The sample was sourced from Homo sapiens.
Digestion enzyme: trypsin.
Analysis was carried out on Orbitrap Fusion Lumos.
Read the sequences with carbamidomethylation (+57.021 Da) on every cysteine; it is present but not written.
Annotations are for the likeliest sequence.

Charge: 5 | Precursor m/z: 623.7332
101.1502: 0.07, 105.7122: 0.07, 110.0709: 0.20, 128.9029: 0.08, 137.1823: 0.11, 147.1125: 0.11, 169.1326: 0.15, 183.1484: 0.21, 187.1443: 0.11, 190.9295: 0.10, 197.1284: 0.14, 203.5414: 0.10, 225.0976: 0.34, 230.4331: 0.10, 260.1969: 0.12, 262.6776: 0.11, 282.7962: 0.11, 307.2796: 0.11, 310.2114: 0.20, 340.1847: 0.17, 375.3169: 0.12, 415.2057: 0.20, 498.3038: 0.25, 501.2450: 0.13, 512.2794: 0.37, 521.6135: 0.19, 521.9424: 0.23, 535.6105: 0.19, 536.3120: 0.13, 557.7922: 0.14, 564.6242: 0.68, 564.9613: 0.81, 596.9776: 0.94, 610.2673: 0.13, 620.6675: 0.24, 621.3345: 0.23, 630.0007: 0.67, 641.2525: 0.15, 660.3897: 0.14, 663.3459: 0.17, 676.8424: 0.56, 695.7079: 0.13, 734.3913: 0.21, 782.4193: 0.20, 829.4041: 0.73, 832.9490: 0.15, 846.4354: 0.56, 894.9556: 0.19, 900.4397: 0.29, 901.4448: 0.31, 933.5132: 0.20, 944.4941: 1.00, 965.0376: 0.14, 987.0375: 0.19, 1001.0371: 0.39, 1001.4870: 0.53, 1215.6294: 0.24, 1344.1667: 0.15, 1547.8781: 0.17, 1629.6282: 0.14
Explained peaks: 147.11 (y1+ +K) | 260.20 (y2+ +L) | 498.30 (y4+ +HT) | 829.40 (y7+ +SED) | 415.21 (y7++) | 900.44 (y8+ +A) | 1001.49 (y9+ +T) | 501.25 (y9++) | 557.79 (y10++ +I) | 225.10 (b2+ +SH) | 1215.63 (b11+) | 676.84 (b12++ +H) | 521.61 (b14+++ +PI) | 846.44 (b15++ +E) | 564.62 (b15+++) | 894.96 (b16++ +P) | 596.98 (b16+++) | 944.49 (b17++ +V) | 630.00 (b17+++) | 1001.04 (b18++ +L) | 169.13 (int PV-CO) | 197.13 (int PV) | 310.21 (int PVL) | 340.18 (int PIE) | 110.07 (immonium H) | 564.96 (b15+++ M+1) | 901.44 (y8+ M+1)
Proposed peptides:
  SHFDGIRALAFHPIEPVLITASEDHTLK, firm
PTMs: none
Formula: C142H220N38O41
Theoretical neutral mass: 3113.6298 Da
Precursor mass error: -0.1 ppm
Share of listed intensity explained: 67%
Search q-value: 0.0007
Source protein: Striatin (STRN, O43815)
Position in protein: 461-488
Measured neutral mass: 3113.630 Da
Stretches of unproven order: S1-H2, F3-F11, P13-I14, S22-D24, H25-T26